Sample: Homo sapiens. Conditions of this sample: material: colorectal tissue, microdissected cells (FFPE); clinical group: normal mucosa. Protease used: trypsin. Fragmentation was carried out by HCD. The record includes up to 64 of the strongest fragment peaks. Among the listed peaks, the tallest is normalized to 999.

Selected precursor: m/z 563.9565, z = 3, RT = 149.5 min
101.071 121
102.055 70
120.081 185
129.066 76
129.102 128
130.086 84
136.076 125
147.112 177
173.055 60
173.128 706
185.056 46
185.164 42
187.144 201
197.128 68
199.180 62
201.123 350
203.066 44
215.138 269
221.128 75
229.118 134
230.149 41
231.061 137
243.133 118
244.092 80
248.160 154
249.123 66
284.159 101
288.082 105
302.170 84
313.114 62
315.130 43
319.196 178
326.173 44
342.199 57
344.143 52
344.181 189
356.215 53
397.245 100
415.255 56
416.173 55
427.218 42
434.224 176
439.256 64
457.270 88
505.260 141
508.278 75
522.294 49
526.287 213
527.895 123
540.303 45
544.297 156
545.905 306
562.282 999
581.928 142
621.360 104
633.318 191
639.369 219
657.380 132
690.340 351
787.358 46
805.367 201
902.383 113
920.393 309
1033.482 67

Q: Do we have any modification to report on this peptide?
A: Yes, list deamidation on N9.

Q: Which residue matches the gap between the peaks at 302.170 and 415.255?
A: The peaks are 113.085 apart, matching leucine or isoleucine (L/I) with residue mass 113.084.

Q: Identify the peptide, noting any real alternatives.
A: TVTLELLDN(deam)GAGADATK
Estimated probability: 99%

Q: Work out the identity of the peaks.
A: {"y1": 147.112, "y2": 248.160, "y3": 319.196, "y4": 434.224, "y5": 505.260, "y6": 562.282, "y7": 633.318, "y8": 690.340, "y9": 805.367, "y10": 920.393, "y11": 1033.482, "b2": 201.123, "b3": 302.170, "b4": 415.255, "b5": 544.297, "b6": 657.380, "y1-H2O": 129.102, "y1-NH3": 130.086, "y2-H2O": 230.149, "y9-H2O": 787.358, "y10-H2O": 902.383, "b3-H2O": 284.159, "b4-H2O": 397.245, "b5-H2O": 526.287, "b6-H2O": 639.369, "a2": 173.128, "internal GA-CO": 101.071, "internal GA": 129.066, "internal N(deam)G": 173.055, "internal TL-CO": 187.144, "internal TL-H2O": 197.128, "internal DN(deam)-CO": 203.066, "internal TL": 215.138, "internal LD": 229.118, "internal DN(deam)": 231.061, "internal LE": 243.133, "internal N(deam)GA": 244.092, "internal DN(deam)G": 288.082, "internal AGAD": 315.130, "internal LLD": 342.199, "internal LDN(deam)": 344.143, "internal TLE": 344.181, "internal LEL": 356.215, "Imm-E": 102.055}

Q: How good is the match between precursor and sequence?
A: We calculate m/z 563.9562, so the error is +0.5 ppm.

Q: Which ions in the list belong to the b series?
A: b2, b3, b4, b5 and b6.

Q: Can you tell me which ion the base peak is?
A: That's y6 at m/z 562.282, in other words the last 6 residues (GADATK), charge 1+.

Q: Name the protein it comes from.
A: Calcium-activated chloride channel regulator 1 (CLCA1, A8K7I4), residues 637 to 653.